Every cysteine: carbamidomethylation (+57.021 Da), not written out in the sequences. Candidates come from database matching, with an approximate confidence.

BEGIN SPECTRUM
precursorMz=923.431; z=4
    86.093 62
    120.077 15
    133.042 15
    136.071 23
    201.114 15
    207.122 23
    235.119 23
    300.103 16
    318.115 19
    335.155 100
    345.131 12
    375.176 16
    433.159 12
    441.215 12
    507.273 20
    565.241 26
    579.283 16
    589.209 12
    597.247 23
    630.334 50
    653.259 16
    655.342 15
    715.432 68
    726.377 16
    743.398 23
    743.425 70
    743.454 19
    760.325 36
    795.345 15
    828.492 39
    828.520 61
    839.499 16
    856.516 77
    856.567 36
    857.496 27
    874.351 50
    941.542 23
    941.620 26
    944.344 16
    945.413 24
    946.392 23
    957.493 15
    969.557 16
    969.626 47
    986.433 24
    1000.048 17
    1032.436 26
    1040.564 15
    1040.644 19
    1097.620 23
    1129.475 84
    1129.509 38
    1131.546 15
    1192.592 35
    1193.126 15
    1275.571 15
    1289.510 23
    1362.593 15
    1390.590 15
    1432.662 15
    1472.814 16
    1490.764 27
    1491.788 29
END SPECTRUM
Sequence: RPYGVGLLIAGYDDMGPHIFQTCPSANYFDCR, probability 0.90
PTMs: only the fixed ones
Formula: C164H240N44O48S3
Theoretical neutral mass: 3689.6854 Da
Backbone bonds with an ion: 11 of 31
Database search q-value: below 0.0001
Ion assignments: 335.155 (y2+) | 597.247 (y4+) | 874.351 (y6+) | 1032.436 (y8+) | 1129.475 (y9+) | 565.241 (y9++) | 1289.510 (y10+) | 630.334 (b6+) | 743.425 (b7+) | 856.516 (b8+) | 1040.644 (b10+) | 1490.764 (b14+) | 1192.592 (b22-H2O++) | 715.432 (a7+) | 86.093 (imm L/I) | 133.042 (imm C(cam))

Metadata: Biological source: Homo sapiens. Cleaved with trypsin. The instrument was TripleTOF 5600.